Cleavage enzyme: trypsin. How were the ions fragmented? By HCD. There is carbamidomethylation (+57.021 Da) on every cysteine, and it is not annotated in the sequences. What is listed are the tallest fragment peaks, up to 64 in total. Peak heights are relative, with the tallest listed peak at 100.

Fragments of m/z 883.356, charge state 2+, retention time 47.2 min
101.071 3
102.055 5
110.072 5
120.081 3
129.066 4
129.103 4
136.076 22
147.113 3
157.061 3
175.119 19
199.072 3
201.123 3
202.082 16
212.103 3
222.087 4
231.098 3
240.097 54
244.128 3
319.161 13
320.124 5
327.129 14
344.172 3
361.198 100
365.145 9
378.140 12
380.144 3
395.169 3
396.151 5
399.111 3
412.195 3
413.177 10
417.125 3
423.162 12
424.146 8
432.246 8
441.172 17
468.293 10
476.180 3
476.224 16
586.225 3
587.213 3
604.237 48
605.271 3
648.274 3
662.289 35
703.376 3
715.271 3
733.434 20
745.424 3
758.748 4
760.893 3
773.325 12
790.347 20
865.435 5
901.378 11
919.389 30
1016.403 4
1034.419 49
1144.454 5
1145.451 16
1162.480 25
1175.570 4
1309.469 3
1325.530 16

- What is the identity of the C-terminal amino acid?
  R, that is, arginine.

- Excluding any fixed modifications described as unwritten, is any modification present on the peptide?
  Yes, the peptide is modified: cyclisation to pyroglutamate on the N-terminus.

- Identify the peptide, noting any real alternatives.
  [Gln->pyro-Glu]-QQSNYQDEQGEDWR - confident, 99%

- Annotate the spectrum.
    101.071 imm Q
  102.055 imm E
  136.076 imm Y
  175.119 y1
  202.082 internal SN
  212.103 a2
  222.087 b2-H2O
  240.097 b2
  327.129 b3
  344.172 y2-NH3
  361.198 y2
  365.145 internal SNY
  413.177 a4
  423.162 b4-H2O
  424.146 b4-NH3
  441.172 b4
  476.224 y3
  586.225 b5-H2O
  587.213 b5-NH3
  604.237 b5
  605.271 y4
  662.289 y5
  715.271 b6-NH3
  773.325 y6-NH3
  790.347 y6
  901.378 y7-H2O
  919.389 y7
  1016.403 y8-H2O
  1034.419 y8
  1144.454 y9-H2O
  1145.451 y9-NH3
  1162.480 y9
  1325.530 y10

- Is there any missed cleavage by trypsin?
  No, none.

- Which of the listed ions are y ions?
  y1, y2, y3, y4, y5, y6, y7, y8, y9 and y10.